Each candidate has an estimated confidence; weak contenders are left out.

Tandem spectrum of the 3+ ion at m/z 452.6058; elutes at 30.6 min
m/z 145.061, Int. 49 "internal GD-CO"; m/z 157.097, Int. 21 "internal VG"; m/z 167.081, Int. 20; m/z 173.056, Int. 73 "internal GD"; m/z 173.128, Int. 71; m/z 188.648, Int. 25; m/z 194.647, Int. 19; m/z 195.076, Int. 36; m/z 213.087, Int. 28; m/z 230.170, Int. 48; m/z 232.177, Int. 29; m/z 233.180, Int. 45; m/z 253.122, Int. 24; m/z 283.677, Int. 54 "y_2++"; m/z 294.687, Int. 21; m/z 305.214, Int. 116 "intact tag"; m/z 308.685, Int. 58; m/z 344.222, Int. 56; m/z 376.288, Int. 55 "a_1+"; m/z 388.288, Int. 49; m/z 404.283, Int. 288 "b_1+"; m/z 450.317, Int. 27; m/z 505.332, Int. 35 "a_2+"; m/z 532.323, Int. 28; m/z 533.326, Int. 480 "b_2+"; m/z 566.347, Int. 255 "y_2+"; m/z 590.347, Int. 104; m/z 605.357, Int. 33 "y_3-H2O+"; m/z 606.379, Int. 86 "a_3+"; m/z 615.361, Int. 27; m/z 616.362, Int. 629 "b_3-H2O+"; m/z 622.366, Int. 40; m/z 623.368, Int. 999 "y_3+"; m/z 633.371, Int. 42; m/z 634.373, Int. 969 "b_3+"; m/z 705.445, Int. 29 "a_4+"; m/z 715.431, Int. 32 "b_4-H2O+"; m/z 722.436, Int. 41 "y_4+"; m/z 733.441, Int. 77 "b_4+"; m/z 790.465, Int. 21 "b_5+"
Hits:
1. (+304.21)-VETVGDK(+304.21) (confidence 0.98)
Modified residues: a TMTpro tag on the N-terminus and a TMTpro tag on K7
Formula: C47[13C]14H104N10[15N]4O19
Explained intensity: 84%
Protein's organism: Mus musculus
Precursor neutral mass: 1354.796 Da
Order taken from the database: D6-K7

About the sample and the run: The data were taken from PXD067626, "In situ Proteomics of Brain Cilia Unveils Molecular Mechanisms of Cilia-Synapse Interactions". Species of origin: Mus musculus. Conditions of this sample: extract: streptavidin-enriched biotinylated proteins; fraction: fraction 4. The peptides come from proteins digested with trypsin. Fragmentation by HCD.